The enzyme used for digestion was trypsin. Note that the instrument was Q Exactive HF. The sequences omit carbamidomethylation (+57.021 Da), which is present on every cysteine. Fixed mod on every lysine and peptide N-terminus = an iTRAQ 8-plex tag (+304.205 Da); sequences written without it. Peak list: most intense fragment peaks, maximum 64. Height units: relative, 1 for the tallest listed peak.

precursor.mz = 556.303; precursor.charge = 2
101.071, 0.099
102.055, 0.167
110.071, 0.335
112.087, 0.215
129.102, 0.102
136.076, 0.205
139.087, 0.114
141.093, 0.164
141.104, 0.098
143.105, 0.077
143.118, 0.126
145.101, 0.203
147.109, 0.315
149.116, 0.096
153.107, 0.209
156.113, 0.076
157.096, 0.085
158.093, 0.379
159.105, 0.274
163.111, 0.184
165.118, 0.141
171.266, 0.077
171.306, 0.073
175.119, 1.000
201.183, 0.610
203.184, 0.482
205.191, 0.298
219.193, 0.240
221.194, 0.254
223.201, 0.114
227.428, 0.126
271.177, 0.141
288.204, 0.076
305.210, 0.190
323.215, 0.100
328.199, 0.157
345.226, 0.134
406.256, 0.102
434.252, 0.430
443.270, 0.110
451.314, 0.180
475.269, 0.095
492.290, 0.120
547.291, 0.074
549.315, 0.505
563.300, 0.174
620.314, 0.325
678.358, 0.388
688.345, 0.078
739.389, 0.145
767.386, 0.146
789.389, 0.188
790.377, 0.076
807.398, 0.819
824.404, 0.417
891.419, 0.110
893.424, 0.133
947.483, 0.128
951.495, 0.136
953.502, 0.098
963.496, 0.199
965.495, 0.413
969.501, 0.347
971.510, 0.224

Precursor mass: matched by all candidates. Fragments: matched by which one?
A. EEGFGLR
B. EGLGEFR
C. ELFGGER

Choice A (EEGFGLR). The counts of b and y ions that match are 11 for A, 3 for B and 3 for C.

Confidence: 99%
Explained peaks: imm(E) (102.055), imm(R-NH3) (112.087), y1-NH3+ (158.093), y1+ (175.119), y2-NH3+ (271.177), y2+ (288.204), y3-NH3+ (328.199), y3+ (345.226), a1+ (406.256), b1+ (434.252), y4-NH3+ (475.269), y4+ (492.290), precursor-H2O++ (547.291), y5+ (549.315), b2+ (563.300), b3+ (620.314), y6+ (678.358), a4+ (739.389), b4+ (767.386), b5+ (824.404)